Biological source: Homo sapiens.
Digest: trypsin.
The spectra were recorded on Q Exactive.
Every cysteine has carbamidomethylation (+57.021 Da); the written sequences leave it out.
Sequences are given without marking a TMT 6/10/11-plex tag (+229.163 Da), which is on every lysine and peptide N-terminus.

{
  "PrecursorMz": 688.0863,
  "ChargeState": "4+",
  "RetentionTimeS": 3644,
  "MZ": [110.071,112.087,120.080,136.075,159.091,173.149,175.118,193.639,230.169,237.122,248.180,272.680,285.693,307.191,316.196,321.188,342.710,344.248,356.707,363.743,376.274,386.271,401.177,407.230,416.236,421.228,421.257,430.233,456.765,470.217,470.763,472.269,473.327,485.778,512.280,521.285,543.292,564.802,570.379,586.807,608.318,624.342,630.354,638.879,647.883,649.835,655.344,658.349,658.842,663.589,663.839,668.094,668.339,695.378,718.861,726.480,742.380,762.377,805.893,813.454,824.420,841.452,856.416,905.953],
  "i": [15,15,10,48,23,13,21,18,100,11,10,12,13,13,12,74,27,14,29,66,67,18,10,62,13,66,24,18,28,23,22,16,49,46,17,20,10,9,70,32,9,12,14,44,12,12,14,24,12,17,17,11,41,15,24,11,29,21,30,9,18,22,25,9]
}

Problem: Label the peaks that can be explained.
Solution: y1 = 376.274, y2 = 473.327, y3 = 570.379, y3++ = 285.693, y4 = 726.480, y4++ = 363.743, y5++ = 421.257, y6++ = 485.778, y7++ = 543.292, y8++ = 586.807, y9++ = 668.339, y10++ = 718.861, y11++ = 762.377, y12++ = 805.893, y13++ = 856.416, y14++ = 905.953, b1 = 386.271, b1++ = 193.639, b5++ = 470.217, b3-H3PO4++ = 321.188, b4-H3PO4++ = 356.707, b5-H3PO4 = 841.452, b5-H3PO4++ = 421.228, b6-H3PO4++ = 470.763, b7-H3PO4++ = 521.285, b8-H3PO4++ = 564.802, b9-H3PO4++ = 608.318, b10-H3PO4++ = 658.842, p-H3PO4++++ = 663.589, internal-EDR = 401.177, imm R-NH3 = 112.087, imm Y = 136.075, imm W = 159.091, tag ion = 230.169, p-H3PO4++++ 13C = 663.839

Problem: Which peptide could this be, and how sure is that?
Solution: RWS(ph)AEVTSSTYSDEDRPPK
Posterior probability: 0.99
Next best: nothing close

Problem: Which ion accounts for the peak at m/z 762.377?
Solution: The peak at m/z 762.377 is y11++: the last 11 residues (STYSDEDRPPK), charge 2+.